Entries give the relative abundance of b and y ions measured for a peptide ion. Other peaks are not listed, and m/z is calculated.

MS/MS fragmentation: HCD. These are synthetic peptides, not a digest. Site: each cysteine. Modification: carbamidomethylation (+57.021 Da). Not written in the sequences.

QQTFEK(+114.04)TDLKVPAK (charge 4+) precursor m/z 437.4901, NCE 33
147.113	350	y1
158.105	60	y3++
207.639	10	y4++
218.150	180	y2
219.155	20	y6+++
257.124	70	b2
271.687	60	y5++
315.203	999	y3
328.229	490	y6++
358.172	60	b3
385.742	20	y7++
414.271	519	y4
436.266	150	y8++
463.929	20	y11+++
505.241	30	b4
542.366	200	y5
557.335	200	y9++
603.293	10	b9++
621.856	50	y10++
634.283	40	b5
655.450	80	y6
695.390	20	y11++
770.477	70	y7
871.525	70	y8

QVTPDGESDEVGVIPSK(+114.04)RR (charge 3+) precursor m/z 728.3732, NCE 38
175.119	440	y1
228.134	270	b2
329.182	120	b3
379.225	60	y5++
435.767	60	y6++
513.812	100	y8++
563.346	140	y9++
627.867	719	y10++
685.381	100	y11++
728.897	669	y12++
757.443	200	y5
793.418	100	y13++
821.929	999	y14++
879.442	480	y15++
927.969	669	y16++
978.493	220	y17++
1026.617	120	y8

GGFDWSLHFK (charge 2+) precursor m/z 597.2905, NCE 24
115.050	30	b2
147.113	250	y1
262.119	330	b3
294.181	589	y2
377.146	569	b4
409.221	90	y6++
431.240	450	y3
466.735	400	y7++
540.269	849	y8++
544.324	260	y4
563.225	240	b5
568.780	310	y9++
631.356	999	y5
650.257	80	b6
763.341	60	b7
817.436	979	y6
900.400	330	b8
932.462	869	y7
1047.468	170	b9
1079.531	70	y8

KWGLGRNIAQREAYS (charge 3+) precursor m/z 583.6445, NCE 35
106.050	30	y1
269.113	40	y2
315.182	20	b2
625.294	10	y5
632.823	70	y11++
689.365	40	y12++
717.876	869	y13++
753.353	20	y6
810.916	999	y14++
824.390	50	y7
937.474	10	y8
1051.517	20	y9

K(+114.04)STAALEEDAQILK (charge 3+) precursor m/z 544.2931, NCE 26
147.113	160	y1
260.197	150	y2
286.692	10	y5++
287.153	20	b5++
330.177	10	b2
343.695	70	b6++
344.205	30	y6++
373.281	100	y3
408.217	70	b7++
408.727	40	y7++
431.225	20	b3
472.738	20	b8++
473.248	40	y8++
501.340	90	y4
502.262	100	b4
529.790	30	y9++
530.251	40	b9++
565.770	30	b10++
572.377	180	y5
573.299	999	b5
629.799	70	b11++
686.383	679	b6
687.404	659	y6
815.426	230	b7
816.446	759	y7
944.468	10	b8
945.489	430	y8
1058.573	30	y9
1130.532	10	b10
1258.591	30	b11

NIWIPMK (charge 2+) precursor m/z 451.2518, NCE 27
147.113	90	y1
228.134	150	b2
278.153	40	y2
375.206	999	y3
394.230	20	y6++
414.214	40	b3
488.290	170	y4
674.369	500	y5
787.453	20	y6

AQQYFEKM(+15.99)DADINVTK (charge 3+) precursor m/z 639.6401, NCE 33
147.113	380	y1
200.103	999	b2
248.160	719	y2
328.162	240	b3
347.229	210	y3
461.272	310	y4
491.225	50	b4
511.745	20	y9++
574.356	360	y5
575.792	220	y10++
638.293	20	b5
640.314	250	y11++
689.383	280	y6
713.848	260	y12++
760.420	270	y7
795.379	260	y13++
859.409	150	y14++
875.447	300	y8
1022.482	180	y9
1150.577	80	y10
1279.620	50	y11
1426.688	40	y12

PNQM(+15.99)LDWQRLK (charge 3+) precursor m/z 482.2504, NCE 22
147.113	110	y1
212.103	190	b2
260.197	30	y2
272.682	20	y4++
340.162	50	b3
365.722	999	y5++
416.298	70	y3
423.235	50	y6++
479.777	40	y7++
487.197	160	b4
544.357	150	y4
553.295	80	y8++
593.277	130	b9++
600.281	50	b5
617.324	470	y9++
649.819	190	b10++
674.346	929	y10++
715.308	470	b6
730.436	150	y5
845.463	70	y6

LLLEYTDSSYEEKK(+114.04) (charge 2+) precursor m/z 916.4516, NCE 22
227.175	390	b2
261.156	210	y1
340.259	200	b3
389.251	150	y2
469.302	340	b4
518.293	140	y3
632.365	170	b5
647.336	160	y4
682.304	110	y10++
733.413	90	b6
746.826	260	y11++
803.368	999	y12++
810.399	170	y5
848.440	170	b7
859.910	250	y13++
897.431	220	y6
935.472	80	b8
984.463	330	y7
1022.504	40	b9
1099.490	420	y8
1200.538	669	y9
1314.610	70	b11
1363.601	619	y10
1443.653	70	b12
1492.644	310	y11
1571.748	60	b13
1605.728	130	y12

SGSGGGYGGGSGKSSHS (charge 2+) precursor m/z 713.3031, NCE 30
145.061	80	b2
232.093	60	b3
243.109	220	y2
289.114	40	b4
330.141	50	y3
403.157	60	b6
417.173	130	y4
430.696	90	y10++
512.228	70	y11++
540.739	110	y12++
566.221	110	b7
569.250	160	y13++
597.760	360	y14++
602.289	100	y6
641.276	320	y15++
660.782	310	b16++
669.787	290	y16++
689.321	110	y7
746.343	150	y8
803.364	300	y9
860.386	999	y10
1023.449	300	y11
1080.470	220	y12
1137.492	140	y13
1183.497	80	b15
1194.513	80	y14

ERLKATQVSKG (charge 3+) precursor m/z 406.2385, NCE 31
204.134	619	y2
259.650	48	y5++
286.151	333	b2
291.166	951	y3
299.687	571	b5++
310.174	190	y6++
350.211	190	b6++
390.235	999	y4
399.235	333	b3
414.240	333	b7++
463.775	190	b8++
507.291	285	b9++
518.293	380	y5
527.330	761	b4
598.367	333	b5
619.341	238	y6
690.378	143	y7
699.415	95	b6
827.473	95	b7